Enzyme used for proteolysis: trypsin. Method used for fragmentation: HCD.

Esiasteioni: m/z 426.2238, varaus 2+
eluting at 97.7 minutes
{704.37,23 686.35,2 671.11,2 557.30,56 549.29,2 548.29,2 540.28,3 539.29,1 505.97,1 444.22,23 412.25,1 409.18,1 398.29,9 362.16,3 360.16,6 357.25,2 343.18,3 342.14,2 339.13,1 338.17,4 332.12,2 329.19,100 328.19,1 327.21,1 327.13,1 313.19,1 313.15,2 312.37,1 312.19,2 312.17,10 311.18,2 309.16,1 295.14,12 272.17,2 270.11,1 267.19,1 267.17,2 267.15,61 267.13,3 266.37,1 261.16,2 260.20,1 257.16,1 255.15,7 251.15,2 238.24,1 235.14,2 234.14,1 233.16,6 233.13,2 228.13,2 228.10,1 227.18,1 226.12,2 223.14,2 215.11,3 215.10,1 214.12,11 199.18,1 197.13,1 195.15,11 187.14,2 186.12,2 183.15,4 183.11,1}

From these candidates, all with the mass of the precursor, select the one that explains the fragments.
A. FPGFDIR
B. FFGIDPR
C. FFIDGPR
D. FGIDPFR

C - FFIDGPR.

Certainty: very strong
Peak annotations:
- 329.19: y3
- 267.15: a2
- 557.30: y5
- 704.37: y6
- 444.22: y4
- 295.14: b2
- 312.17: y3-NH3
- 255.15: y2-NH3
- 233.16: int FI-CO
- 540.28: y5-NH3
- 272.17: y2
- 311.18: y3-H2O
- 261.16: int FI
- 539.29: y5-H2O
- 270.11: int DGP